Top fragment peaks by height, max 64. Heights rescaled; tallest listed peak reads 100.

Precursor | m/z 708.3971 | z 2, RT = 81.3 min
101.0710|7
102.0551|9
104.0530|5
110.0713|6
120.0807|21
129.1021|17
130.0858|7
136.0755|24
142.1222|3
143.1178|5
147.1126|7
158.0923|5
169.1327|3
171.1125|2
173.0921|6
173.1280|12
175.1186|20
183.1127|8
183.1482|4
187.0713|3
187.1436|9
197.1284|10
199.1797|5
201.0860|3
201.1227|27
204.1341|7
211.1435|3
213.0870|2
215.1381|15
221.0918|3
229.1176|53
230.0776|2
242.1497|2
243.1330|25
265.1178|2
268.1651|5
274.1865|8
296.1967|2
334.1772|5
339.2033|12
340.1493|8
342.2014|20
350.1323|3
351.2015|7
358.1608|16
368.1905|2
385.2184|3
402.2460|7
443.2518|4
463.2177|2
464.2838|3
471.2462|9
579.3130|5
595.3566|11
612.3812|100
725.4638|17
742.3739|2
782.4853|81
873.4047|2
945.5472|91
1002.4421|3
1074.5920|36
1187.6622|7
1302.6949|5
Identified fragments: 175.1186 is y1, 274.1865 is y2, 402.2460 is y3, 612.3812 is y5, 725.4638 is y6, 782.4853 is y7, 945.5472 is y8, 1074.5920 is y9, 1302.6949 is y11, 229.1176 is b2, 342.2014 is b3, 471.2462 is b4, 158.0923 is y1-NH3, 385.2184 is y3-NH3, 595.3566 is y5-NH3, 201.1227 is a2, 443.2518 is a4, 143.1178 is internal GL-CO, 171.1125 is internal GL, 183.1482 is internal LP-CO, 211.1435 is internal LP, 215.1381 is internal LE-CO, 221.0918 is internal YG, 242.1497 is internal IQ, 243.1330 is internal LE, 268.1651 is internal GLP, 334.1772 is internal YGL, 339.2033 is internal PIQ, 340.1493 is internal DLE-H2O, 350.1323 is internal EYG, 358.1608 is internal DLE, 463.2177 is internal LEYG, 101.0710 is Q immonium, 102.0551 is E immonium, 136.0755 is Y immonium
Possible sequences:
* LDLEYGLPIQVR (0.99)
PTMs: none
Elemental formula: C65H106N16O19
Error: -1.7 ppm
Taxon: Homo sapiens
Stretches of unproven order: P8-I9

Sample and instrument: In terms of species, the sample is from Homo sapiens. Sample details: clinical group: rheumatoid arthritis; material: CD4+ T cells; treatment: tocilizumab; time: 4 months; method: LC-MS/MS Q Exactive. Frag. method: HCD.